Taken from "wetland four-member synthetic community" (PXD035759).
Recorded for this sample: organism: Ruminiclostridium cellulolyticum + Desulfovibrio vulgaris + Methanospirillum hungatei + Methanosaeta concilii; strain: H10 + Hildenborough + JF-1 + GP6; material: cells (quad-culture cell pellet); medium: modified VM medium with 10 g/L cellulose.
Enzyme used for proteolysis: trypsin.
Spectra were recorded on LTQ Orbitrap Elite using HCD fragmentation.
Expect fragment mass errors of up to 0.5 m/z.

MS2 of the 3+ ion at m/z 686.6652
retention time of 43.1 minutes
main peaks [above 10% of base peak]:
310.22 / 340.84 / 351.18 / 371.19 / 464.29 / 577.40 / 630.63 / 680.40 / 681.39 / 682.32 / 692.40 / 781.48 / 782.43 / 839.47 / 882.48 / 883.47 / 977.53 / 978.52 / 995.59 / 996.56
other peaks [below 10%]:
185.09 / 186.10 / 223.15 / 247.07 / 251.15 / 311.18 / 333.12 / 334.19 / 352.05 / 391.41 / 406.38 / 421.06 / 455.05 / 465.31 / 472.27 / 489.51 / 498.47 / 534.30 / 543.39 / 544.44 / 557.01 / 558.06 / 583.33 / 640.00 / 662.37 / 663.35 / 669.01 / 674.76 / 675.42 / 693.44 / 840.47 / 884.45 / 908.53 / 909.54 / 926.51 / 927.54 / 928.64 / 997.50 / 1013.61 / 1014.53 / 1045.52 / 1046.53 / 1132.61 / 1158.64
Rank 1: NVHIIDFSSYTTPGTDYK
Est. probability: 99%
Mods: none | Formula: C93H136N22O31 | Theoretical neutral mass: 2056.9742 Da | Precursor mass error: -0.2 ppm | Intensity explained: 71% | Bonds covered: 12 of 17 | Species: Ruminiclostridium cellulolyticum | Precursor neutral mass: 2056.974 Da | Specificity: one end was not made by the enzyme
Peak labels:
310.22 y2+
333.12 b3-H2O+
334.19 b3-NH3+
340.84 y6++
351.18 b3+
352.05 b3+ isotope
391.41 y7++
464.29 b4+
465.31 b4+ isotope
577.40 b5+
583.33 y5+
662.37 y6-H2O+
680.40 y6+
681.39 y6+ isotope
692.40 b6+
693.44 b6+ isotope
781.48 y7+
782.43 y7+ isotope
839.47 b7+
840.47 b7+ isotope
882.48 y8+
883.47 y8+ isotope
908.53 b8-H2O+
926.51 b8+
995.59 b9-H2O+
996.56 b9-H2O+ isotope
1013.61 b9+
1014.53 b9+ isotope
1045.52 y9+
1046.53 y9+ isotope
1132.61 y10+
1158.64 b10-H2O+